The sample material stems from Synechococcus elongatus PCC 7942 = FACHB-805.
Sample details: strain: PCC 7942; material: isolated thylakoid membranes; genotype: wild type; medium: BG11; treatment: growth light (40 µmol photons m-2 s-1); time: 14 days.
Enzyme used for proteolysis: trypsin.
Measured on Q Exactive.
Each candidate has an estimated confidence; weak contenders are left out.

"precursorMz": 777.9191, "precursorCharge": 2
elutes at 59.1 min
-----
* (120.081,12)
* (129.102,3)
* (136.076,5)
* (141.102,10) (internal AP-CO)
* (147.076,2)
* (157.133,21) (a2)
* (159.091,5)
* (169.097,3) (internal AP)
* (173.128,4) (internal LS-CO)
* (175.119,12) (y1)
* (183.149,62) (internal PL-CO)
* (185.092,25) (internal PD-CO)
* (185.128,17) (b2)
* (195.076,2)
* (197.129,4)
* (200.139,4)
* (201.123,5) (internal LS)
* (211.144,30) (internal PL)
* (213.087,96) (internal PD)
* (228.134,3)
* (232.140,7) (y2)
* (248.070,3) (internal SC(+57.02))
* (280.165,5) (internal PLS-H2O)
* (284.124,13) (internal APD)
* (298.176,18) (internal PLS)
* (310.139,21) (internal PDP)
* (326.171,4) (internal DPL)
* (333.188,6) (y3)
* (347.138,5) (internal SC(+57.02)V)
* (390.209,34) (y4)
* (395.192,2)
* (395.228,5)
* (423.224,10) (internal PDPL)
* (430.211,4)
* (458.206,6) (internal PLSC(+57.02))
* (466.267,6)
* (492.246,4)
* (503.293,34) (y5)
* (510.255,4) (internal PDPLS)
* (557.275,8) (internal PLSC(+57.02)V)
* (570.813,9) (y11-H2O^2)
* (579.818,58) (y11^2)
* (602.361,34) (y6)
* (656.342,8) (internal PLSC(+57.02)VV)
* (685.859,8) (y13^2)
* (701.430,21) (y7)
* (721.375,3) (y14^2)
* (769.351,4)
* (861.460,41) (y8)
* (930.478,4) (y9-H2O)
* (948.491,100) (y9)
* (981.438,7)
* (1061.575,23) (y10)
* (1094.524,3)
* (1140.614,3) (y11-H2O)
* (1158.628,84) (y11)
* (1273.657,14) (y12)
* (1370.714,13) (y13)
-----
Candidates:
#1 IAPDPLSC(+57.02)VVLGTGR: very strong
Mods: carbamidomethylation on C8 | Formula: C67H115N19O21S | Precursor error: +0.1 ppm | Intensity explained: 92% | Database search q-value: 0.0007 | Protein's organism: Synechococcus elongatus | Measured neutral mass: 1553.824 Da | Peptide ends: one end was not made by the enzyme | Order not fixed by the main ion series: none